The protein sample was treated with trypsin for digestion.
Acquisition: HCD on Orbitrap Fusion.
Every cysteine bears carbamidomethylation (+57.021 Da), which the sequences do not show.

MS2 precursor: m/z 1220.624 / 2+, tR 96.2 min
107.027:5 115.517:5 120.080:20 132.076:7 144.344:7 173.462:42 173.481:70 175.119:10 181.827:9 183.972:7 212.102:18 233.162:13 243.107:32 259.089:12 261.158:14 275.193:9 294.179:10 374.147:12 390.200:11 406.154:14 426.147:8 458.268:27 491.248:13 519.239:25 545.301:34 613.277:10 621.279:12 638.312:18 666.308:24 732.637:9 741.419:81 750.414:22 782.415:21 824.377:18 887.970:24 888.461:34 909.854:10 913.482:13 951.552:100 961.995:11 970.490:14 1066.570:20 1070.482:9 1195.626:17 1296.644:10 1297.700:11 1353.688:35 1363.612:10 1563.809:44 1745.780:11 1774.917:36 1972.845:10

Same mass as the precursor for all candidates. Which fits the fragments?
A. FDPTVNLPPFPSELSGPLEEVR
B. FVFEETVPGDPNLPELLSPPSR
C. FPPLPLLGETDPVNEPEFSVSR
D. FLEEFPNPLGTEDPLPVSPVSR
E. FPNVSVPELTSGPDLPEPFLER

Final answer: D, FLEEFPNPLGTEDPLPVSPVSR.

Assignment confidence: 99%
Fragment assignments: 120.080 (F immonium) | 175.119 (y1) | 212.102 (int. PN) | 233.162 (a2) | 259.089 (int. EE) | 261.158 (b2) | 390.200 (b3) | 406.154 (int. EEF) | 458.268 (y4) | 491.248 (a4) | 519.239 (b4) | 545.301 (y5) | 613.277 (int. PLGTED) | 638.312 (a5) | 666.308 (b5) | 741.419 (y7) | 782.415 (y15²⁺) | 887.970 (y17²⁺) | 951.552 (y9) | 1066.570 (y10) | 1195.626 (y11) | 1353.688 (y13) | 1563.809 (y15) | 1774.917 (y17)